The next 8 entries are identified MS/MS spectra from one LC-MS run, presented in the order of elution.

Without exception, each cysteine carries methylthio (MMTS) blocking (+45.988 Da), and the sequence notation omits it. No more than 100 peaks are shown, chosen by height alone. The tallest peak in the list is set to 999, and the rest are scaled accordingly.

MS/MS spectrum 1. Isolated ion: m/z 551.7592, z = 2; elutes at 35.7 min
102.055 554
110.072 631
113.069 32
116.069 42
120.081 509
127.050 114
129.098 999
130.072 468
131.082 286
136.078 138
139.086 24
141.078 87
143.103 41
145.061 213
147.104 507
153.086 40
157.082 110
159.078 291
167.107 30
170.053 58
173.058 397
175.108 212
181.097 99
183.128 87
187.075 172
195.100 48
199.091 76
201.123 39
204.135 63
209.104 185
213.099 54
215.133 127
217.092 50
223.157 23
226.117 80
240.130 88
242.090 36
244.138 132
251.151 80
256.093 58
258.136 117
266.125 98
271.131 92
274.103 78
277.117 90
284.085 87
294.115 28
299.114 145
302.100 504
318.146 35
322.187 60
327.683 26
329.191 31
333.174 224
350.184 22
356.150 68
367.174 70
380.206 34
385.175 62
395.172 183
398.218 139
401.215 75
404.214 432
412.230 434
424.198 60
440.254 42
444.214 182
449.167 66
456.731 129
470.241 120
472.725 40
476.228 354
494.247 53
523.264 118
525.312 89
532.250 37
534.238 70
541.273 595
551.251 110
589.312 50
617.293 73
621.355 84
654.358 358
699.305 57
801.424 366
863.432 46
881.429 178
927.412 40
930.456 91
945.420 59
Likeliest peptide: DGEFIHAGEK - very strong
Monoisotopic mass: 1101.5091 Da
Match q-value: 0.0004
Measured neutral mass: 1101.504 Da
Assignments: [(110.07, "immonium H"), (541.27, "y5"), (102.06, "immonium E"), (120.08, "immonium F"), (302.10, "b3"), (404.21, "y4"), (173.06, "b2"), (801.42, "y7"), (654.36, "y6"), (333.17, "y3"), (145.06, "a2"), (398.22, "int FIH"), (456.73, "y8-H2O 2+"), (523.26, "y5-H2O"), (266.13, "int HAG"), (930.46, "y8"), (284.09, "b3-H2O"), (274.10, "a3"), (401.22, "y7 2+"), (449.17, "b4"), (322.19, "int IHA"), (699.31, "b6"), (494.25, "y9 2+"), (327.68, "y6 2+")]

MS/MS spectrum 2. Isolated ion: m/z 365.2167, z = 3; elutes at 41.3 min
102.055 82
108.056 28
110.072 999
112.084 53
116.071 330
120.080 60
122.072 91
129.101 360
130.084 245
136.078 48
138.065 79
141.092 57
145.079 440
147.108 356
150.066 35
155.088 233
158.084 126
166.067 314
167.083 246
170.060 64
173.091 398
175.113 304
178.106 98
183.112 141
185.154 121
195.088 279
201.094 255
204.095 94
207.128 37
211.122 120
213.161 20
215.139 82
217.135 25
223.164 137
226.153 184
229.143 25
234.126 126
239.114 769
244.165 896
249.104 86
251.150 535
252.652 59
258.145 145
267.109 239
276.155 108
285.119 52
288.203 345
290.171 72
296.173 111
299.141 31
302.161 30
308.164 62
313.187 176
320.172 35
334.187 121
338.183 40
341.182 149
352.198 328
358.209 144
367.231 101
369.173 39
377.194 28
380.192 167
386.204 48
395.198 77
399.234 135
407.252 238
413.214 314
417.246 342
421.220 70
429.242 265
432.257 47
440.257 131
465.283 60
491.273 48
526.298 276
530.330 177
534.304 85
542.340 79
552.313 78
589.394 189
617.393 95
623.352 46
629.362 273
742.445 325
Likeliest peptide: ITHLSIANPK - very strong
Monoisotopic mass: 1092.6291 Da
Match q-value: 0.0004
Measured neutral mass: 1092.628 Da
Assignments: [(110.07, "immonium H"), (244.17, "y2"), (129.10, "y1-H2O"), (352.20, "b3"), (742.45, "y7"), (629.36, "y6"), (429.24, "y4"), (130.08, "y1-NH3"), (226.15, "y2-H2O"), (341.18, "y3-NH3"), (358.21, "y3"), (440.26, "y8 2+"), (334.19, "b3-H2O"), (534.30, "b5-H2O"), (215.14, "b2"), (552.31, "b5"), (465.28, "b4"), (386.20, "int SIAN"), (338.18, "int HLS"), (320.17, "int HLS-H2O")]

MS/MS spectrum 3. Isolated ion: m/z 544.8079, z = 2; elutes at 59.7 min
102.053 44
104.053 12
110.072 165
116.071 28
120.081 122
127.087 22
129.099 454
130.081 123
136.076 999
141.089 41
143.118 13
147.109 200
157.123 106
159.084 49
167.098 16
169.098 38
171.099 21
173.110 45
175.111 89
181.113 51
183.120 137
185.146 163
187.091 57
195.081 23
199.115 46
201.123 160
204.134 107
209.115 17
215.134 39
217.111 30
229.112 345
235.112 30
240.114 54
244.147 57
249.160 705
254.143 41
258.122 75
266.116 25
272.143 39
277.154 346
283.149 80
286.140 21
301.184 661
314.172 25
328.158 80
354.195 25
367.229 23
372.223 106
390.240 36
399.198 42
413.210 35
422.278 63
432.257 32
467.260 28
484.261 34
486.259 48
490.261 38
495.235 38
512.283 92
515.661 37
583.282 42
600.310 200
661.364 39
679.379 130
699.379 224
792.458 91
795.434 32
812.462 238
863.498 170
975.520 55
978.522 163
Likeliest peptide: LYLVNNAPGK - very strong
Monoisotopic mass: 1087.6026 Da
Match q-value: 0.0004
Measured neutral mass: 1087.601 Da
Assignments: [(136.08, "immonium Y"), (249.16, "a2"), (301.18, "y3"), (277.15, "b2"), (812.46, "y8"), (699.38, "y7"), (600.31, "y6"), (204.13, "y2"), (372.22, "y4"), (328.16, "int VNN"), (975.52, "y9"), (583.28, "y6-NH3"), (399.20, "int VNNA"), (169.10, "int AP"), (390.24, "b3"), (795.43, "y8-NH3")]

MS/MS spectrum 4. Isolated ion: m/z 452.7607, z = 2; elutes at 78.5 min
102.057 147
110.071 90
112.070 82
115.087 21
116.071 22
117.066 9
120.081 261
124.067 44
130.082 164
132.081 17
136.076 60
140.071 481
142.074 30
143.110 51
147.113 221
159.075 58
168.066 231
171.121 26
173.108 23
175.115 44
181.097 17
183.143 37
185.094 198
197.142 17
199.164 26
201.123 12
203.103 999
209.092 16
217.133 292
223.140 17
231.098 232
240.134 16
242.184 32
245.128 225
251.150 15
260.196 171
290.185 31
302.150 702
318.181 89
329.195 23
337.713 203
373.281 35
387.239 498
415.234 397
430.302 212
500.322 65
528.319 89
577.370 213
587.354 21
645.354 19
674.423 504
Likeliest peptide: TEPFGIIK - very strong
Monoisotopic mass: 903.5066 Da
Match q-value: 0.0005
Measured neutral mass: 903.507 Da
Assignments: [(203.10, "a2"), (302.15, "int PFG"), (674.42, "y6"), (415.23, "int PFGI"), (217.13, "int PF-CO"), (120.08, "immonium F"), (231.10, "b2"), (245.13, "int PF"), (147.11, "y1"), (577.37, "y5"), (430.30, "y4"), (337.71, "y6 2+"), (260.20, "y2"), (528.32, "int PFGII"), (318.18, "int FGI"), (373.28, "y3"), (242.18, "y2-H2O")]

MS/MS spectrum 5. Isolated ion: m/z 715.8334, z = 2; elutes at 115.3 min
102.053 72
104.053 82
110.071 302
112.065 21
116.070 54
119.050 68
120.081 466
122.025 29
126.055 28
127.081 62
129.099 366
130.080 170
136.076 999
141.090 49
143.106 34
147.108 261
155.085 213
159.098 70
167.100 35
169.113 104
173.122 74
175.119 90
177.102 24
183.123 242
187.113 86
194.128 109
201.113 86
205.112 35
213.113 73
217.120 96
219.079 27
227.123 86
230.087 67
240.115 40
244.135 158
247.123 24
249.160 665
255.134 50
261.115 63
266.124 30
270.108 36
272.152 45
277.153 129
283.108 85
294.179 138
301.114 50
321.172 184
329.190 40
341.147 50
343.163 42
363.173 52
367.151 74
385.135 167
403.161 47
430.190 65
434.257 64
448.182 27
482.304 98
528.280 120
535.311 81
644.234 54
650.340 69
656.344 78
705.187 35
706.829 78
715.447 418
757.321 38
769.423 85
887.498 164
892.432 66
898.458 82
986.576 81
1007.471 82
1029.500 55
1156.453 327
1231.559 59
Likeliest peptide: QASDMELQSFFK - very strong
Monoisotopic mass: 1429.6548 Da
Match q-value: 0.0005
Measured neutral mass: 1429.652 Da
Assignments: [(120.08, "immonium F"), (385.14, "b4-NH3"), (294.18, "y2"), (277.15, "y2-NH3"), (528.28, "y4"), (769.42, "y6"), (898.46, "y7"), (104.05, "immonium M"), (706.83, "prec-H2O 2+"), (656.34, "y5"), (102.05, "immonium E"), (1231.56, "y10"), (1029.50, "y8"), (644.23, "b6-H2O"), (757.32, "b7-H2O"), (270.11, "b3-NH3")]

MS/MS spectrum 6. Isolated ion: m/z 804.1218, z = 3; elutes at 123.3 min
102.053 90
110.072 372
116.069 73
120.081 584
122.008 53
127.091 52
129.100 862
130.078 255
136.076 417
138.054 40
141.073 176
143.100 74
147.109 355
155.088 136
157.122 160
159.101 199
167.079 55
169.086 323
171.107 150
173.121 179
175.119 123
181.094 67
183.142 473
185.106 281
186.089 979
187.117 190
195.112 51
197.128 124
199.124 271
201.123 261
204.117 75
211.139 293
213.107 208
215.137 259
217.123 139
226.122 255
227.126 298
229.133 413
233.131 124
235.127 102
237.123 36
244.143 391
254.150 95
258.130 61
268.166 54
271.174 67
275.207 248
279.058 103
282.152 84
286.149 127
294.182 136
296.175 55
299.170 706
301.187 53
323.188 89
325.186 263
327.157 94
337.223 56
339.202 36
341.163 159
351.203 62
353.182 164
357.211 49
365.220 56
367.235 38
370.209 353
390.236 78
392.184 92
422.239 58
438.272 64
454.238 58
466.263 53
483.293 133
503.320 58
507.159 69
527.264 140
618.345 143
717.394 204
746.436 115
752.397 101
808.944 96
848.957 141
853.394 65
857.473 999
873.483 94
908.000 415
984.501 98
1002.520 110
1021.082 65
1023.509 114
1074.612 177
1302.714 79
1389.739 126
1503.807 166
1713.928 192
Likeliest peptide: ANLAILTPLNSDITNIKDLDKK - very strong
Monoisotopic mass: 2409.3479 Da
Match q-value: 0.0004
Measured neutral mass: 2409.344 Da
Assignments: [(857.47, "y15 2+"), (186.09, "b2"), (299.17, "b3"), (908.00, "y16 2+"), (370.21, "b4"), (325.19, "int PLN"), (275.21, "y2"), (1713.93, "y15"), (1074.61, "y9"), (1503.81, "y13"), (353.18, "b4-NH3"), (618.35, "y5"), (848.96, "y15-NH3 2+"), (483.29, "b5"), (1389.74, "y12"), (746.44, "y6"), (752.40, "y13 2+"), (808.94, "y14 2+"), (1302.71, "y11"), (390.24, "y3"), (271.17, "a3"), (1021.08, "y18 2+"), (503.32, "y4"), (466.26, "b5-NH3"), (357.21, "int IKD")]

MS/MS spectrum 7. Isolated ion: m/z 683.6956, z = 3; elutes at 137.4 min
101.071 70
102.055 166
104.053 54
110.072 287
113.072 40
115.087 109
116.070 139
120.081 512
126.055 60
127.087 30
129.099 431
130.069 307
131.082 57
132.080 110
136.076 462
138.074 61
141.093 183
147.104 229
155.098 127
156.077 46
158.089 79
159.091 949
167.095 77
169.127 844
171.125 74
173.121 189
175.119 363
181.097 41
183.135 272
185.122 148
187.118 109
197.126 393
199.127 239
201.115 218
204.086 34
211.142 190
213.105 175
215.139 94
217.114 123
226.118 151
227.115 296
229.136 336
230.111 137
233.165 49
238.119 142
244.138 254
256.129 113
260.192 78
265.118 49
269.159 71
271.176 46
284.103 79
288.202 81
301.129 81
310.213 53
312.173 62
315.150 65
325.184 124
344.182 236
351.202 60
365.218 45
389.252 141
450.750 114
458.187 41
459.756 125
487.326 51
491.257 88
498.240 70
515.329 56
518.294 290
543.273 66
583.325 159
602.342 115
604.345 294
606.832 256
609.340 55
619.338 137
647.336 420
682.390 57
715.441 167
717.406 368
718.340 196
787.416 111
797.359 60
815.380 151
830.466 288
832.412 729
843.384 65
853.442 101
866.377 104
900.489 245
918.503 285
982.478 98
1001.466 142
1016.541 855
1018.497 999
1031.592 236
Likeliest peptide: KGGTFLLNSIWNAEETIR - very strong
Monoisotopic mass: 2048.0691 Da
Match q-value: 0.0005
Measured neutral mass: 2048.065 Da
Assignments: [(1018.50, "y8"), (159.09, "immonium W"), (832.41, "y7"), (120.08, "immonium F"), (647.34, "y5"), (175.12, "y1"), (604.35, "b6"), (518.29, "y4"), (918.50, "b9"), (900.49, "b9-H2O"), (1031.59, "b10"), (344.18, "int ETI"), (102.06, "immonium E"), (226.12, "b3-NH3"), (815.38, "y7-NH3"), (1001.47, "y8-NH3"), (389.25, "y3"), (459.76, "b9 2+"), (450.75, "b9-H2O 2+"), (853.44, "y14 2+"), (491.26, "b5"), (288.20, "y2"), (609.34, "b11 2+"), (271.18, "y2-NH3"), (113.07, "b3-H2O 2+")]

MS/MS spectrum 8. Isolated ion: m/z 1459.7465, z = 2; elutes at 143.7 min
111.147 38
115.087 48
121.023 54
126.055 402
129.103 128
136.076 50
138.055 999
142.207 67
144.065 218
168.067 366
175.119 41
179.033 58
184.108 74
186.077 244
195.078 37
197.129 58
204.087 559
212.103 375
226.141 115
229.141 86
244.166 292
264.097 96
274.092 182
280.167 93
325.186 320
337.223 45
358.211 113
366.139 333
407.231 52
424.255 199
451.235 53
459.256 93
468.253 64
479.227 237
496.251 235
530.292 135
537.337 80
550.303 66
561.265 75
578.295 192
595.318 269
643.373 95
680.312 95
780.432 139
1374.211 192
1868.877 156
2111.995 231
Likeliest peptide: GNPNLVIVNEGDDSLKNFYSVIATNPK - strong
Monoisotopic mass: 2917.4822 Da
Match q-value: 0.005
Measured neutral mass: 2917.478 Da
Assignments: [(366.14, "b4-NH3"), (325.19, "int PNL"), (244.17, "y2"), (595.32, "b6"), (479.23, "b5-NH3"), (496.25, "b5"), (2112.00, "y19"), (424.26, "int PNLV"), (578.30, "b6-NH3"), (1374.21, "y25 2+"), (530.29, "y5"), (129.10, "y1-H2O"), (358.21, "y3"), (643.37, "y6"), (459.26, "y4"), (537.34, "int PNLVI"), (468.25, "a5"), (136.08, "immonium Y")]

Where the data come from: This sample is of Campylobacter jejuni subsp. jejuni 81116 origin. Experimental condition: strain: 81116; genome: CP000814; material: cells; extract: periplasmic proteins (osmotic shock, TCA precipitation); medium: BHI with 5% fetal bovine serum; time: 16-18 h; setting: microaerobic, 37 °C. The digestion used trypsin. These spectra were measured on Q Exactive.